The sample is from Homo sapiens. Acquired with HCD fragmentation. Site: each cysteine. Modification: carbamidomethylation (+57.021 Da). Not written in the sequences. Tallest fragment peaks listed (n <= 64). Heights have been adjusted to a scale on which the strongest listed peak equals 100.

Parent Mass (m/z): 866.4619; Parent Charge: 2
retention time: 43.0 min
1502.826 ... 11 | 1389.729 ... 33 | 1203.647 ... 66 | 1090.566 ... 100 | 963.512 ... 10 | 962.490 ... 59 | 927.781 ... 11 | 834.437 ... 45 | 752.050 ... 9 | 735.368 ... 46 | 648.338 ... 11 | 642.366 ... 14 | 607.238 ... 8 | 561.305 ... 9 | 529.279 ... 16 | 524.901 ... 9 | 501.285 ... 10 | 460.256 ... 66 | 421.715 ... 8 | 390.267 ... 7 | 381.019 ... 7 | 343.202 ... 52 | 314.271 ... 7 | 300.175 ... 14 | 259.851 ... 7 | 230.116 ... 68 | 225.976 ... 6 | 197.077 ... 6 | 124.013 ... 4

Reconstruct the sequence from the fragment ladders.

The precursor ion (m/z 866.4619, charge 2+) has a neutral mass of 1730.909 Da.

The y series goes from the C-terminus, and its starting value is water plus a proton (19.018):
y 460.256: +441.238 = an unresolved gap
y 561.305: +101.049 = T
y 648.338: +87.033 = S
y 735.368: +87.030 = S
y 834.437: +99.069 = V
y 962.490: +128.053 = Q
y 1090.566: +128.076 = Q
y 1203.647: +113.081 = L/I
y 1389.729: +186.082 = W
y 1502.826: +113.097 = L/I
Between the last y ion and the whole peptide (MH+): 229.09 = possibly Q + T (order not shown)

For the b series, read from the N-terminus and start from a proton (1.007):
b2 230.116: +229.109 = possibly Q + T (order not shown)
b3 343.202: +113.086 = L/I
b4 529.279: +186.077 = W
b5 642.366: +113.087 = L/I

These singly charged ions give only part of the sequence: <229.109>LWLQQVSST<441.238>. I and L are not distinguished.

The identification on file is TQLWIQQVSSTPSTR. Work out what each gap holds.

- TQ: calculated 229.106, observed 229.109
- PSTR: calculated 441.234, observed 441.238
Peptide mass: 1730.895 Da (calculated).

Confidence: 99%
Fragment annotation: 230.116: b2 | 300.175: internal-LW | 343.202: b3 | 460.256: y4 | 501.285: a4 | 529.279: b4 | 561.305: y5 | 642.366: b5 | 648.338: y6 | 735.368: y7 | 834.437: y8 | 962.490: y9 | 1090.566: y10 | 1203.647: y11 | 1389.729: y12 | 1502.826: y13